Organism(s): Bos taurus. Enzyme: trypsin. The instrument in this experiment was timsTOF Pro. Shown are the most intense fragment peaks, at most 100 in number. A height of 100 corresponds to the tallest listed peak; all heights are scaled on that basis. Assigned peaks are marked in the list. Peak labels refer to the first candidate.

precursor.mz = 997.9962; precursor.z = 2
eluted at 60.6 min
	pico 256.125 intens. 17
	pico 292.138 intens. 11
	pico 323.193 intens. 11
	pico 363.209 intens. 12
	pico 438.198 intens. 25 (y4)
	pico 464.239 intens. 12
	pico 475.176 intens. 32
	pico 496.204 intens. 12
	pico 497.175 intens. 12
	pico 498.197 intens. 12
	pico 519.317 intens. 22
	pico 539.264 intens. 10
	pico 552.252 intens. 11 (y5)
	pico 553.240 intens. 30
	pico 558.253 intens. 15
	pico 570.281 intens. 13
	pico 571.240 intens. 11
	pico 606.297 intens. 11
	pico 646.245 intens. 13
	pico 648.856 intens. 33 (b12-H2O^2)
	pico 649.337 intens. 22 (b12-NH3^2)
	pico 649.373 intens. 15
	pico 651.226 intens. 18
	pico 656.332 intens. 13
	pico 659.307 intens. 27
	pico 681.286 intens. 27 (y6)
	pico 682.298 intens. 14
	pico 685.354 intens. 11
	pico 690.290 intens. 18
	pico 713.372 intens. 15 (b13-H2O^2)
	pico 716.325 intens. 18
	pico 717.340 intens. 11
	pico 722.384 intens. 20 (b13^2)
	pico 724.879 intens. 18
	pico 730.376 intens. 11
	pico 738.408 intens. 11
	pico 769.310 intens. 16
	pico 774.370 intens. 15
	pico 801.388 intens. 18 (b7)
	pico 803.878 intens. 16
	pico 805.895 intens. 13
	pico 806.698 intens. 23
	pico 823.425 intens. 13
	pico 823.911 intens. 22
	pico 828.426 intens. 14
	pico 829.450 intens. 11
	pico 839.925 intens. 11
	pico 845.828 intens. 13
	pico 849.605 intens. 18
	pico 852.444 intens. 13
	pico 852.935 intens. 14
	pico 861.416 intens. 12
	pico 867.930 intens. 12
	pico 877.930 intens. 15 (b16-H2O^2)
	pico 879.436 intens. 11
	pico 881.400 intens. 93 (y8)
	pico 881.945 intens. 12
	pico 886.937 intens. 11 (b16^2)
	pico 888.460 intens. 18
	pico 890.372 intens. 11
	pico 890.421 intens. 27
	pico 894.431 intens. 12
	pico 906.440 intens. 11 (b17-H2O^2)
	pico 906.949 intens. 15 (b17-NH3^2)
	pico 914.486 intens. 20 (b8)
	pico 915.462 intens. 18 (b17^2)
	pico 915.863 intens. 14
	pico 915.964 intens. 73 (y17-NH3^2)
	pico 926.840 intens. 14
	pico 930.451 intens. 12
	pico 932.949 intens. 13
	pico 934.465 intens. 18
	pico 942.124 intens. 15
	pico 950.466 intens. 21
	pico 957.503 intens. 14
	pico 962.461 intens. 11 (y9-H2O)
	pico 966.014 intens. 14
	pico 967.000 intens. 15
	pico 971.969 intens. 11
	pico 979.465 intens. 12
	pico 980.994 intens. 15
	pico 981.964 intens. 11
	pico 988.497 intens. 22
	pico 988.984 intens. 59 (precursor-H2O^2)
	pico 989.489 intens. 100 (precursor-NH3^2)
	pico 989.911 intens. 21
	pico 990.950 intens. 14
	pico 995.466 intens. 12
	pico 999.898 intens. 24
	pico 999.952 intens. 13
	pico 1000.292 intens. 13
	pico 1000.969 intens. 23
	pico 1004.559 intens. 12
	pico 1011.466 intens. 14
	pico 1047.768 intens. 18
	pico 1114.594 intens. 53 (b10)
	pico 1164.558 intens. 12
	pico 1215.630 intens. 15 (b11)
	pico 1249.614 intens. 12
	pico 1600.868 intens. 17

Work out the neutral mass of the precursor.
In daltons, 1993.978, from (m/z − 1.00728) × 2.

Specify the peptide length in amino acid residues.
Peptide length = 18 residues.

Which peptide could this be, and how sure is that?
M(+15.99)RPATDILTVTVENSQGF (confidence 95%)